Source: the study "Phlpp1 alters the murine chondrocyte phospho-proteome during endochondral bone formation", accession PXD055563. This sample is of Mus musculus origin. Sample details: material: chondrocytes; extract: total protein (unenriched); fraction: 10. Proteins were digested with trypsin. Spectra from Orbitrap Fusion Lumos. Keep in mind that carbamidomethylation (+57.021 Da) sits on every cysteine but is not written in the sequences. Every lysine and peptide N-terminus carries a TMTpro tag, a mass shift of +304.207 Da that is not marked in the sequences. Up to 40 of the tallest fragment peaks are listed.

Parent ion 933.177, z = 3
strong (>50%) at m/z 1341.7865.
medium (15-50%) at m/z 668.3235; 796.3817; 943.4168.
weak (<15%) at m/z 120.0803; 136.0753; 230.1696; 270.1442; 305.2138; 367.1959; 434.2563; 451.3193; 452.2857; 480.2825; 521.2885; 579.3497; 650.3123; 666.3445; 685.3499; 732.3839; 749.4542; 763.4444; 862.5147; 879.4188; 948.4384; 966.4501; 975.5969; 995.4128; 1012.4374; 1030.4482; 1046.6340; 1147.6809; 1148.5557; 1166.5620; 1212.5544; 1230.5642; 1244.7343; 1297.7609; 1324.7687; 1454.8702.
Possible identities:
* ESM(ox)QM(ox)SLSLLPPTALVGLITFGR, very strong
Modified residues: oxidation on M3 and oxidation on M5 | Share of listed intensity explained: 87% | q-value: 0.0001 | Protein: Protein transport protein Sec23A (Sec23a, Q01405) | Protein positions: 149-171 | Order not fixed by the main ion series: L7-S8, G17-R23
Peak labels: 1341.7865: y13; 796.3817: b4; 943.4168: b5; 668.3235: b3; 1012.4374: b6-H2O; 1244.7343: y12; 763.4444: y7; 1030.4482: b6; 862.5147: y8; 480.2825: internal-PPTAL; 650.3123: b3-H2O; 1147.6809: y11; 434.2563: b1; 521.2885: b2; 975.5969: y9; 1046.6340: y10; 120.0803: imm. F; 879.4188: b5-CH4SO; 367.1959: internal-PPTA; 1212.5544: b8-H2O; 1454.8702: y14; 1324.7687: y13-NH3; 270.1442: internal-PTA; 966.4501: b6-CH4SO; 305.2138: tag ion; 579.3497: internal-PPTALV; 1230.5642: b8; 732.3839: b4-CH4SO; 1166.5620: b8-CH4SO